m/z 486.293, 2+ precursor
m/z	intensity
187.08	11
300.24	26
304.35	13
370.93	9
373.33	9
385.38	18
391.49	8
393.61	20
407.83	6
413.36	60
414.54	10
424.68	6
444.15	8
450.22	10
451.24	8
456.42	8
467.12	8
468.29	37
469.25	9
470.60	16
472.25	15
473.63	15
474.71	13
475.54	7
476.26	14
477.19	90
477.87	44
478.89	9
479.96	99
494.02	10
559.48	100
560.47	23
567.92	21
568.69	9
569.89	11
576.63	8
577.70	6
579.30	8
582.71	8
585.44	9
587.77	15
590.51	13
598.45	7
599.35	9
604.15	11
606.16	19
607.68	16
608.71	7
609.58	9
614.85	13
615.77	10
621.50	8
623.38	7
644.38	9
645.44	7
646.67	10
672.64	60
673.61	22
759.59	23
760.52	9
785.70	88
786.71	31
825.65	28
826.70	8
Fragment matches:
m/z 373.33: y3
m/z 559.48: y5
m/z 672.64: y6
m/z 785.70: y7
m/z 393.61: y7^2
m/z 187.08: b2
m/z 300.24: b3
m/z 413.36: b4
m/z 825.65: b8
m/z 477.19: p-H2O^2
m/z 414.54: b4 iso1
m/z 560.47: y5 iso1
m/z 673.61: y6 iso1
m/z 786.71: y7 iso1
m/z 826.70: b8 iso1
Shortlist:
1. GELIGEILK: 98%
Modified residues: none
Formula: C44H78N10O14
Calculated mass: 970.5699 Da
Share of listed intensity explained: 46%
Backbone bonds with an ion: 5 of 8
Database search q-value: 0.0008
Neutral mass: 970.571 Da
Residues whose order the peaks leave open: G1-E2, G5-E6

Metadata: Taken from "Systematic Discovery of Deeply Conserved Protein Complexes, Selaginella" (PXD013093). The sample was sourced from Selaginella moellendorffii. Experimental condition: run type: fraction series; material: green tissue; extract: native protein extract, size exclusion chromatography; fraction: SEC fraction 04. Digested with trypsin. Instrument for these spectra: Orbitrap Fusion Lumos. Fragment masses are of low resolution, good to about 0.5 m/z.